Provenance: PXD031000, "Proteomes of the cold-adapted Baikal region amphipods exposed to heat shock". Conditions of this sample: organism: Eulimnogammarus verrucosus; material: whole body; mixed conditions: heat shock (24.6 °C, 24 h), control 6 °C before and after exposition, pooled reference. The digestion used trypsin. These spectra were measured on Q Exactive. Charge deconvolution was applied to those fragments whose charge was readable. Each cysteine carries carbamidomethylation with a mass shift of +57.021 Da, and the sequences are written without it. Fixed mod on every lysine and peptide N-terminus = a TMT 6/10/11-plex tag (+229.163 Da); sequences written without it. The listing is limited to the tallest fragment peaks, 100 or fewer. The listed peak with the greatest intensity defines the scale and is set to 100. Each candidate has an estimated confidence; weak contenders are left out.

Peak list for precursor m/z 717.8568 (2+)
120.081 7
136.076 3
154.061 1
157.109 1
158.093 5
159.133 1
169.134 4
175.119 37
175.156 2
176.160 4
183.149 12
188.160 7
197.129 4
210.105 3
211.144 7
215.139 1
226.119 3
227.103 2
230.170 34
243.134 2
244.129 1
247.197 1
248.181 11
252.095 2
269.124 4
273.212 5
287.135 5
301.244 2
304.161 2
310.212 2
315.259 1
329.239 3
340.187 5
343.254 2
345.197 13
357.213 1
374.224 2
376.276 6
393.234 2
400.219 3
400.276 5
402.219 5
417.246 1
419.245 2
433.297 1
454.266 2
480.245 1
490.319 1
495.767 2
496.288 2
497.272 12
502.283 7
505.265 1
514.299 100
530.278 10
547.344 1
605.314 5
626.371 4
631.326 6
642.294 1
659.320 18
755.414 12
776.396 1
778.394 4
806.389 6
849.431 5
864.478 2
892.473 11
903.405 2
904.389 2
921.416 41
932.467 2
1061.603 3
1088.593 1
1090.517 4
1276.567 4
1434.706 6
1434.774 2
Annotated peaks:
y4	514.30
b6	921.42
y1	175.12
tag ion	230.17
b4	659.32
b1	345.20
y4-NH3	497.27
int(PL-CO)	183.15
b3	530.28
F immonium	120.08
int(PL)	211.14
a3	502.28
a4	631.33
b5	806.39
p	1434.71
y2-NH3	287.14
b2	402.22
int(PLE)	340.19
y1-NH3	158.09
y9	1090.52
a5	778.39
y3-NH3	400.22
y2	304.16
y4-H2O	496.29
b6-H2O	903.41
a2	374.22
int(LE)	243.13
b6-NH3	904.39
y1-H2O	157.11
y6	776.40
int(LE-CO)	215.14
b4-NH3	642.29
y3	417.25
Match: DGQEFDPLER (confidence 0.99)
Calculated monoisotopic mass: 1433.6990 Da | Error: +0.1 ppm | Bond coverage: 9 of 9 | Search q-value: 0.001 | Order not fixed by the main ion series: none